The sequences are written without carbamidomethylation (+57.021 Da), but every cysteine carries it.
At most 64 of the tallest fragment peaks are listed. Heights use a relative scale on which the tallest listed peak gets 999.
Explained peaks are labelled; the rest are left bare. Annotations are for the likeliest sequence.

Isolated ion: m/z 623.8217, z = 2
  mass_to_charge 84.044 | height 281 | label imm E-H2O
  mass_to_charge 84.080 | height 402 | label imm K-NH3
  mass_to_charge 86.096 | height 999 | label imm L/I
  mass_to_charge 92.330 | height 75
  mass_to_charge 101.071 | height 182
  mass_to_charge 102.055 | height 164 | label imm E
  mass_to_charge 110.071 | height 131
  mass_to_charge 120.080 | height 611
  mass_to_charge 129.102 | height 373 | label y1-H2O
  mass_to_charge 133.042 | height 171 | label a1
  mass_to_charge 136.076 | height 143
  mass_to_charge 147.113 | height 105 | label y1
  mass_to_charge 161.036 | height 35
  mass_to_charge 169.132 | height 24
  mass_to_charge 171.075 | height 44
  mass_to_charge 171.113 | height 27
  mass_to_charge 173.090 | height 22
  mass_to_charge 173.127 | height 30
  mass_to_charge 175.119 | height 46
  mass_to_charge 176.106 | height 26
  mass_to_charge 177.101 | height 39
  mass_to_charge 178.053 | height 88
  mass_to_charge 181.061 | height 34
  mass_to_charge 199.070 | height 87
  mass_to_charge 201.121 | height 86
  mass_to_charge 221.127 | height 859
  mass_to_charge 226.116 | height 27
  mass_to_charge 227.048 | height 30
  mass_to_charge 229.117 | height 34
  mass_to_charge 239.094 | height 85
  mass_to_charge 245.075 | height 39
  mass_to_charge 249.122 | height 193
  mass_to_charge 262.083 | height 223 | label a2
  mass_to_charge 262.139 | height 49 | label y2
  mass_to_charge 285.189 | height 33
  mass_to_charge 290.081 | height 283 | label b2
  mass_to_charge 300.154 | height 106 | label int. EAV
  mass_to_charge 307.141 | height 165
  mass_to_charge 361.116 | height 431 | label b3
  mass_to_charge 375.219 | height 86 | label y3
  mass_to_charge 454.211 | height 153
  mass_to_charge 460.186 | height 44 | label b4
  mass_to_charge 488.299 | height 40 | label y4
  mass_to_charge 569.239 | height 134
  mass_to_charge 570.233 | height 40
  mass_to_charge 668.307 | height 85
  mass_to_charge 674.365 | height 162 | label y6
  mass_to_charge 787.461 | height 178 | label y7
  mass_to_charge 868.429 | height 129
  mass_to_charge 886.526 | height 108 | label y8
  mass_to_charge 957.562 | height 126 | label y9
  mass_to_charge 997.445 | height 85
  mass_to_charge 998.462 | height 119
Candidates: {"CEAVIADILDK": 0.99}
Modified residues: only the fixed ones | Formula: C53H91N13O19S | Explained intensity: 52% | Cleavages seen: 8 of 10 | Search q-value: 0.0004 | Source protein: Peroxisomal multifunctional enzyme type 2 (Hsd17b4, P51660) | Residues: 424-434 | Precursor neutral mass: 1245.629 Da | Order taken from the database: C1-E2, A6-D7

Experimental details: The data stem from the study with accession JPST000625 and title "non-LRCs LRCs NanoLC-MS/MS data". Material from Mus musculus was analysed. Conditions of this sample: material: neural progenitor cells (CD133+CD24–), lateral ganglionic eminence; genotype: Tet-on H2B-GFP transgenic; treatment: doxycycline pulse at E9.5; time: embryonic day 17.5. Proteins were proteolysed with trypsin. MS/MS acquired on Q Exactive.